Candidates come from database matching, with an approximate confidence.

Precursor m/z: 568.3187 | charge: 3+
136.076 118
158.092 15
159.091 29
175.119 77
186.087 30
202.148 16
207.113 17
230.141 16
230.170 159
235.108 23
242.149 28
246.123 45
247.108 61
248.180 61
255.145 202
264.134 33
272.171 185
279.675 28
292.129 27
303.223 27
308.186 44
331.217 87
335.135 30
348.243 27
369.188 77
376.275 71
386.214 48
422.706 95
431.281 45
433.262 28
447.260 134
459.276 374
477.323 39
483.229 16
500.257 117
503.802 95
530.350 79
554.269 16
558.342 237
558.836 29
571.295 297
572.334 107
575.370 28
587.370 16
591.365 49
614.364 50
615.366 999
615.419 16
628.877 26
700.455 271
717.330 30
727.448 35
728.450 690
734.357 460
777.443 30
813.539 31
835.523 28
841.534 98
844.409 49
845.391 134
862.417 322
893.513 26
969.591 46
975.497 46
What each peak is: [(175.119, "y1 +R"), (272.171, "y2 +P"), (386.214, "y3 +N"), (500.257, "y4 +N"), (571.295, "y5 +A"), (734.357, "y6 +Y"), (862.417, "y7 +Q"), (975.497, "y8 +I"), (331.217, "b1 +(+229.16)-T"), (459.276, "b2 +Q"), (558.342, "b3 +V"), (615.366, "b4 +G"), (728.450, "b5 +L"), (841.534, "b6 +I"), (969.591, "b7 +Q"), (158.092, "y1-NH3"), (255.145, "y2-NH3"), (369.188, "y3-NH3"), (483.229, "y4-NH3"), (554.269, "y5-NH3"), (717.330, "y6-NH3"), (845.391, "y7-NH3"), (303.223, "a1"), (431.281, "a2"), (530.350, "a3"), (587.370, "a4"), (700.455, "a5"), (813.539, "a6"), (186.087, "internal AN"), (207.113, "internal YA-CO"), (235.108, "internal YA"), (242.149, "internal IQ"), (264.134, "internal QY-CO"), (292.129, "internal QY"), (136.076, "Y immonium"), (230.170, "tag ion")]
Candidate peptides:
* (+229.16)-TQVGLIQYANNPR (99%)
Mods: a TMT 6/10/11-plex tag on the N-terminus; Molecular formula: C72[13C]4H124N21[15N]O22; Theoretical neutral mass: 1701.9365 Da; Matched intensity: 81%; Bond coverage: 12 of 12; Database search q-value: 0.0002; From protein: Integrin alpha-2 (ITGA2, P17301); Protein positions: 209-221; Taxon: Homo sapiens; Precursor neutral mass: 1701.934 Da; Residues the ladder does not order: none

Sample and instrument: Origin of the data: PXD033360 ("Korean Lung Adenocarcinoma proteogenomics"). organism=Homo sapiens. For digestion, trypsin was used. Fragmentation by HCD; spectra measured on Q Exactive.